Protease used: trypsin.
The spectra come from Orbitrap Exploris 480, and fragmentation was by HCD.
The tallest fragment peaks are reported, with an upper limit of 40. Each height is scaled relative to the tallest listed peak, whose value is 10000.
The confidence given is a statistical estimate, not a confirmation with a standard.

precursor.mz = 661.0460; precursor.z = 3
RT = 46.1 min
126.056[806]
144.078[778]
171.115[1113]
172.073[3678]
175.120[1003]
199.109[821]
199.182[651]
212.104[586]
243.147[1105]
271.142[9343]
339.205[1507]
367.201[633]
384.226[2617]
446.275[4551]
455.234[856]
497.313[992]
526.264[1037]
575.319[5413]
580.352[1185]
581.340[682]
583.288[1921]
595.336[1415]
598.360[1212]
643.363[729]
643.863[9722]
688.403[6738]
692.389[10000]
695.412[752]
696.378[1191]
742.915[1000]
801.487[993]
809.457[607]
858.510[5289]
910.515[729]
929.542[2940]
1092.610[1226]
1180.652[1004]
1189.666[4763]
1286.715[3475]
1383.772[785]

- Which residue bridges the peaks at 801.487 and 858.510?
  Gap 57.023: glycine (G), residue mass 57.021.

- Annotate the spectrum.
  175.12 (y1), 446.28 (y4), 575.32 (y5), 688.40 (y6), 801.49 (y7), 858.51 (y8), 929.54 (y9), 1092.61 (y10), 1189.67 (y11), 595.34 (y11^2+), 1286.72 (y12), 643.86 (y12^2+), 1383.77 (y13), 692.39 (y13^2+), 742.92 (y14^2+), 172.07 (b2), 271.14 (b3), 384.23 (b4), 497.31 (b5), 598.36 (b6), 695.41 (b7), 1180.65 (b12), 367.20 (b4-NH3), 580.35 (b6-H2O), 144.08 (a2), 243.15 (a3), 171.12 (internal GI), 199.11 (internal TP), 455.23 (internal PPPY), 583.29 (internal PPPYAG)

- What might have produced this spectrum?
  {"NGVLITPPPYAGILEGITR": "99%"}

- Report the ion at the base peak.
  Peak m/z 692.389 -> y13^2+: the last 13 residues (PPPYAGILEGITR), charge 2+.

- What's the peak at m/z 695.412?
  The peak at m/z 695.412 is assigned to b7, which represents the first 7 residues (NGVLITP), charge 1+.